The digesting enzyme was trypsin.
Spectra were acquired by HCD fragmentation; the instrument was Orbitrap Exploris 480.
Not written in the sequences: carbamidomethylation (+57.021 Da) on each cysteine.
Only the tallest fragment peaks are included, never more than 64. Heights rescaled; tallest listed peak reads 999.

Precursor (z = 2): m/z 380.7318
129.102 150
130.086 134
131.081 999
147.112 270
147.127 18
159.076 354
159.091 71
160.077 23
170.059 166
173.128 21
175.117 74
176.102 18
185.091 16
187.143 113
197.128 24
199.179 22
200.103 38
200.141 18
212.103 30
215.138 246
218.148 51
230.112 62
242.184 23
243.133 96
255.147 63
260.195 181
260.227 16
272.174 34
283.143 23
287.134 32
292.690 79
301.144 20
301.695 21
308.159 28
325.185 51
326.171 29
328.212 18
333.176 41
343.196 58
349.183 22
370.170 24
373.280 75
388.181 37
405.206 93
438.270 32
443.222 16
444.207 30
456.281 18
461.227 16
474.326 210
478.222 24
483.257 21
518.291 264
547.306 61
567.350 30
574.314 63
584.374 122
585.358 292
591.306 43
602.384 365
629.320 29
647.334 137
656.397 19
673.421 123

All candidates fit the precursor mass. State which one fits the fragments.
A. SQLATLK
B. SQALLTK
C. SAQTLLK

(C)
b and y ions that find a matching peak: 3 for A, 4 for B and 10 for C.

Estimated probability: 0.99
Peak assignments:
- y1, 147.11
- y2, 260.20
- y3, 373.28
- y4, 474.33
- y5, 602.38
- y5++, 301.70
- y6, 673.42
- b2, 159.08
- b3, 287.13
- b4, 388.18
- y1-H2O, 129.10
- y1-NH3, 130.09
- y2-H2O, 242.18
- y5-H2O, 584.37
- y5-NH3, 585.36
- y5-H2O++, 292.69
- y6-NH3, 656.40
- y6-H2O++, 328.21
- b4-H2O, 370.17
- b5-H2O, 483.26
- a2, 131.08
- int(TL-CO), 187.14
- int(TL-H2O), 197.13
- int(AQ), 200.10
- int(QT-H2O), 212.10
- int(TL), 215.14
- int(QT), 230.11
- int(QTL-H2O), 325.19
- int(QTL), 343.20
- int(QTLL), 456.28
- b2 13C, 160.08